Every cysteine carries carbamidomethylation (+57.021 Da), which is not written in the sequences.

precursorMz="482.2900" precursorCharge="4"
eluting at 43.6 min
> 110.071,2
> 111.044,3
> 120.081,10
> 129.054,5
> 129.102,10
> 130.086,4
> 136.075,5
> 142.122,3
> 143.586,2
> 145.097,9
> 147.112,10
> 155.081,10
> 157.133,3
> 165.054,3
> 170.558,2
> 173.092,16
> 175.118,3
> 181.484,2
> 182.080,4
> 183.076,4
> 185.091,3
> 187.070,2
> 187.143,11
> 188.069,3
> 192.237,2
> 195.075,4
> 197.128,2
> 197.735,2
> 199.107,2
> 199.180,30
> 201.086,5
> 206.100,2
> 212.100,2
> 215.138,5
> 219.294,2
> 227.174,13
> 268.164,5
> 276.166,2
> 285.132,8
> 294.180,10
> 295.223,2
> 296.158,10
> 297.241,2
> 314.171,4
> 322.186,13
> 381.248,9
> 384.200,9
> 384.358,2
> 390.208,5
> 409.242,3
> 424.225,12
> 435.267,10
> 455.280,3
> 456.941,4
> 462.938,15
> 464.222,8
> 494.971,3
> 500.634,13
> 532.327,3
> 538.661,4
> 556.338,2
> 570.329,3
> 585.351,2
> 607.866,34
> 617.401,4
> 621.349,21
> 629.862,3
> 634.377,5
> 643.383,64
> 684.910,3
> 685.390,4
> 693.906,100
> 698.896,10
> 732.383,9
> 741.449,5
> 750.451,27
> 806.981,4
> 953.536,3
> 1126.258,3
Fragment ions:
y1 147.112
y2 294.180
y5 617.401
y10^2+ 607.866
y11^2+ 643.383
y12^2+ 693.906
y12^3+ 462.938
y13^2+ 750.451
y13^3+ 500.634
y14^2+ 806.981
b2 201.086
b3 314.171
y1-H2O 129.102
y1-NH3 130.086
y11-H2O^2+ 634.377
y12-H2O^2+ 684.910
y12-NH3^2+ 685.390
y13-H2O^2+ 741.449
b2-H2O 183.076
b3-H2O 296.158
b4-H2O 409.242
a2 173.092
internal LT-CO 187.143
internal LT-H2O 197.128
internal LL-CO 199.180
internal LT 215.138
internal LL 227.174
immonium F 120.081
Candidate peptides:
* EALLLTASERPKPLLFK, 99%
Modifications: none; Elemental formula: C90H152N22O24; Theoretical neutral mass: 1925.1350 Da; Intensity explained: 64%; Protein's organism: Homo sapiens; Precursor neutral mass: 1925.131 Da; Order not fixed by the main ion series: E1-A2, S8-K12, P13-L15

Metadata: Organism of origin: Homo sapiens. The fragmentation method was HCD.